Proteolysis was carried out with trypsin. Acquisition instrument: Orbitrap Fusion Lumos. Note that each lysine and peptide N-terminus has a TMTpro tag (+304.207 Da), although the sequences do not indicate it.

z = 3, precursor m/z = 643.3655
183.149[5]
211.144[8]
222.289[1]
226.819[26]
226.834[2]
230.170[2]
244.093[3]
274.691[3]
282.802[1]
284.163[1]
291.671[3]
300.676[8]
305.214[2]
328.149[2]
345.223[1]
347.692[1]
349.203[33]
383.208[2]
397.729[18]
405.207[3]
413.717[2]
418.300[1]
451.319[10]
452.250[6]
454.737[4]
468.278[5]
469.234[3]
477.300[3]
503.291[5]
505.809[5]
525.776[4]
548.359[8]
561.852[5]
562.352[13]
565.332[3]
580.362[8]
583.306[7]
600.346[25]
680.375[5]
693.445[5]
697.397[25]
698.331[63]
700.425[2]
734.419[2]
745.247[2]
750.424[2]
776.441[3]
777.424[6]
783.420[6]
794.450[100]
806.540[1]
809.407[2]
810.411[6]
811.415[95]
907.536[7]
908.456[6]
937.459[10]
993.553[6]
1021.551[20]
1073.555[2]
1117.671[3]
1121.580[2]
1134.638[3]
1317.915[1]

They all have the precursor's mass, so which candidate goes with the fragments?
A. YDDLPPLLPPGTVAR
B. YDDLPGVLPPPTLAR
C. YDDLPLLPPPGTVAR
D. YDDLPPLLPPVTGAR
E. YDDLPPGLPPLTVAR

Final answer: C, YDDLPLLPPPGTVAR. Matched b and y ions: 12 for A, 6 for B, 16 for C, 11 for D and 7 for E.

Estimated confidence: 99%
Fragment annotation: 183.149 LP-28 internal, 211.144 LP internal, 291.671 y6-18^2, 300.676 y6^2, 305.214 whole tag, 345.223 y3, 349.203 y7^2, 397.729 y8^2, 452.250 PPGTV internal, 468.278 b1, 503.291 y5, 583.306 b2, 600.346 y6, 680.375 y7-17, 697.397 y7, 698.331 b3, 776.441 y8-18, 777.424 y8-17, 783.420 a4, 794.450 y8, 811.415 b4, 907.536 y9, 993.553 a6, 1021.551 b6, 1117.671 y11, 1134.638 b7